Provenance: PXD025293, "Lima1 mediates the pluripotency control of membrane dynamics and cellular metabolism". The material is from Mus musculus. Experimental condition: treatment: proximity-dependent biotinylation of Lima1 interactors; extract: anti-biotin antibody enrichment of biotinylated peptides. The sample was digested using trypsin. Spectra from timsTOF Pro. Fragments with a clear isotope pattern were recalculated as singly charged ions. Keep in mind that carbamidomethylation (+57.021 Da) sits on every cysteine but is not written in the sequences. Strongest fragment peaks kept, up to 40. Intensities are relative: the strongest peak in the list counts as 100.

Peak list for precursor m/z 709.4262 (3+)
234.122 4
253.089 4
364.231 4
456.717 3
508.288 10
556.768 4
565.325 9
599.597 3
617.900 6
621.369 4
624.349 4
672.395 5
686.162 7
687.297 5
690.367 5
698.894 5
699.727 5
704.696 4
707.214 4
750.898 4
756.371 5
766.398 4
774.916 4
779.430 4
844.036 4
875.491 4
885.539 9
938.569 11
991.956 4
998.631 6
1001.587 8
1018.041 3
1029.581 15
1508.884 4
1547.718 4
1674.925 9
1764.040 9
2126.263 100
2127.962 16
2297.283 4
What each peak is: {"b3": 364.231, "b5": 508.288, "b12^2+": 621.369, "b8": 779.430, "y9": 885.539, "y19^2+": 938.569, "y10": 998.631, "a10": 1001.587, "b10": 1029.581, "b15": 1508.884, "parent": 2126.263}
Suggested sequence: IHLGSVTALHVLPGLLVTASK (confidence 90%)
Mods: none | Monoisotopic mass: 2125.2623 Da | Precursor mass error: -2.6 ppm | Cleavages seen: 8 of 20 | Source protein: Telomerase protein component 1 (Tep1, P97499) | Residues: 2555-2575 | Precursor neutral mass: 2125.257 Da | Residues whose order the peaks leave open: I1-H2, G4-S5, V6-A8, L9-H10, P13-L15, L16-K21